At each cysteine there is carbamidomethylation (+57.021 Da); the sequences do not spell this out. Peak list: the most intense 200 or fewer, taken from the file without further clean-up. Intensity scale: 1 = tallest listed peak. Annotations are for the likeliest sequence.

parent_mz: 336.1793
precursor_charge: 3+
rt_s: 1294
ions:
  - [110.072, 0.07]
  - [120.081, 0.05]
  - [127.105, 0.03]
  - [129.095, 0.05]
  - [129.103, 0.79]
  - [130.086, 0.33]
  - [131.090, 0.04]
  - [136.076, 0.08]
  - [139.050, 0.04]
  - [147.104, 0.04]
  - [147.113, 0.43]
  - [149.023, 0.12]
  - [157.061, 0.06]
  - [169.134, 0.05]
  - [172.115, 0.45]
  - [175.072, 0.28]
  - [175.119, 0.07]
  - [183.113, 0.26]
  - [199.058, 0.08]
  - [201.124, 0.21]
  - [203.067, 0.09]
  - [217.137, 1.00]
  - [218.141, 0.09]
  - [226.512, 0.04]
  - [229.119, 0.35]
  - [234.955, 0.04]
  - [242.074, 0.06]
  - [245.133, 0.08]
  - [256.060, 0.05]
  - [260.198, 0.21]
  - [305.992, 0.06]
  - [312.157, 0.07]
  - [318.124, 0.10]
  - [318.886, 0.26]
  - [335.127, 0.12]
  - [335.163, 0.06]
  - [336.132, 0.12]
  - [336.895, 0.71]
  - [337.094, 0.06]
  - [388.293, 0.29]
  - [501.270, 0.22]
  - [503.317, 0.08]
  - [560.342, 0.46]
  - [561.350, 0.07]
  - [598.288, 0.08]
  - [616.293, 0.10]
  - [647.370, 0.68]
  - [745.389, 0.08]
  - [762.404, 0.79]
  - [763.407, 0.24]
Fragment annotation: 147.113 = y_1 +K, 260.198 = y_2 +L, 388.293 = y_3 +K, 503.317 = y_4 +D, 560.342 = y_5 +G, 647.370 = y_6 +S, 762.404 = y_7 +D, 245.133 = b_2 +MI, 129.103 = y_1-H2O, 130.086 = y_1-NH3, 217.137 = a_2, 175.072 = int DS-CO, 201.124 = int ID-CO, 203.067 = int DS, 229.119 = int ID, 131.090 = y_1-NH3 isotope, 218.141 = a_2 isotope, 561.350 = y_5 isotope, 763.407 = y_7 isotope
Top hit: MIDSGDKLK (very high)
Mods: none
Molecular formula: C42H75N11O15S
Monoisotopic mass: 1005.5165 Da
Mass error: -0.4 ppm
Protein match: DNA/RNA-binding protein KIN17 (KIN, O60870)
Species: Homo sapiens
Measured neutral mass: 1005.516 Da
Order not shown by the fragments: M1-I2

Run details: organism=Homo sapiens. The digest was prepared with trypsin. Ion dissociation was performed by HCD.